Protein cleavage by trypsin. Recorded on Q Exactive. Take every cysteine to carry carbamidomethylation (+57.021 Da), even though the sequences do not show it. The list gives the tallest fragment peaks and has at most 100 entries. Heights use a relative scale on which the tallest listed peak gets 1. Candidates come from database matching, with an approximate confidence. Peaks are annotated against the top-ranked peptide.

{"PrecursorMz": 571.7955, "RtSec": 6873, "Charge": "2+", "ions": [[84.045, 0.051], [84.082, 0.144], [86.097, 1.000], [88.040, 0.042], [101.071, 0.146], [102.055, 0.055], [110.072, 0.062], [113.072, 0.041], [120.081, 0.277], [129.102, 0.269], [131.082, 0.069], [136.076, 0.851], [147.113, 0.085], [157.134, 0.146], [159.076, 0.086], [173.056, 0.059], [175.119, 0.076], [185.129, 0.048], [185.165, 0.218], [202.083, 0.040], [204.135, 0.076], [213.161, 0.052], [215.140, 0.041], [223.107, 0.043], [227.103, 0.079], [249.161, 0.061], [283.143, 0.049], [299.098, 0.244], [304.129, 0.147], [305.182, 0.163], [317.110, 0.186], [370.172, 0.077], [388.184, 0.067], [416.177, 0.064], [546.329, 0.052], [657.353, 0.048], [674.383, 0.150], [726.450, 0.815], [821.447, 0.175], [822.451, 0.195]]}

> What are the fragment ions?
y1 +K: 147.113
y2 +G: 204.135
y3 +T: 305.182
y5 +QL: 546.329
y6 +Q: 674.383
y7 +F: 821.447
b2 +AS: 159.076
y1-H2O: 129.102
y6-NH3: 657.353
b3-H2O: 304.129
a2: 131.082
internal LT: 215.140
imm. Q-NH3: 84.045
imm. K-NH3: 84.082
imm. L/I: 86.097
imm. Q: 101.071
imm. F: 120.081
imm. Y: 136.076

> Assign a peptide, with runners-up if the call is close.
ASYFQQLTGK
Posterior probability: 0.99
Lower-ranked matches: none close

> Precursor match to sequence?
Error -0.3 ppm vs. calculated m/z 571.7957.

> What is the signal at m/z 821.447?
m/z 821.447 is identified as y7, representing the last 7 residues (FQQLTGK), charge 1+.